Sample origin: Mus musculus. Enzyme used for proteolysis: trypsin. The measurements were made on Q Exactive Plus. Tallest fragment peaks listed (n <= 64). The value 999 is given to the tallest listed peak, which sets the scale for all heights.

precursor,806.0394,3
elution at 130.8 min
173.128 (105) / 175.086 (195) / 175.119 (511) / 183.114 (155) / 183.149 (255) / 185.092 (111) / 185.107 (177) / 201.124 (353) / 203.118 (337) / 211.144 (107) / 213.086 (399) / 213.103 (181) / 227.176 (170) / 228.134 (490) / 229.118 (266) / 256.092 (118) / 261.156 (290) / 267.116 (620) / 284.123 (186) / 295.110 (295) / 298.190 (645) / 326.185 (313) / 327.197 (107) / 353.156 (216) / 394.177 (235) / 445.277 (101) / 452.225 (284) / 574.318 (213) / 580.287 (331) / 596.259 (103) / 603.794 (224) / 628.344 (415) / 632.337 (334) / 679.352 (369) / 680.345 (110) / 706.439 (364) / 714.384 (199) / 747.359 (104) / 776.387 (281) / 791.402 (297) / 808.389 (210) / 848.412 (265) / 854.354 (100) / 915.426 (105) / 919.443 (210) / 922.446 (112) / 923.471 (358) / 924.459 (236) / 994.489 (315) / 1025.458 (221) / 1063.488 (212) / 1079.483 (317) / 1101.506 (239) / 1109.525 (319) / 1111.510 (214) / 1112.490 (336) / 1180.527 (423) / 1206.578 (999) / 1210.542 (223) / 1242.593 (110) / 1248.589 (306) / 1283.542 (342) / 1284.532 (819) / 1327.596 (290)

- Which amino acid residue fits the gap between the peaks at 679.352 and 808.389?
  Gap of 129.037 observed, consistent with residue mass 129.043 for glutamate (E).

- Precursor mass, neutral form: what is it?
  2415.096 Da [(m/z − 1.00728) × 3].

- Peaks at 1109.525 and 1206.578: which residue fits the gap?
  Subtraction gives 97.053, which matches the residue mass of proline (P) (97.053).

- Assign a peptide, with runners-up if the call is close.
  1) SQHVQVEEGSEPDAFW(ox)EALGGK | 90%

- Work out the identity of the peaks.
  228.134 (int. LGG); 261.156 (y3); 284.123 (int. PDA); 353.156 (b3); 445.277 (y5); 452.225 (b4); 574.318 (y6); 580.287 (b5); 603.794 (y11 2+); 679.352 (b6); 776.387 (y7); 808.389 (b7); 923.471 (y8); 994.489 (y9); 1063.488 (b10-H2O); 1109.525 (y10); 1206.578 (y11); 1210.542 (b11)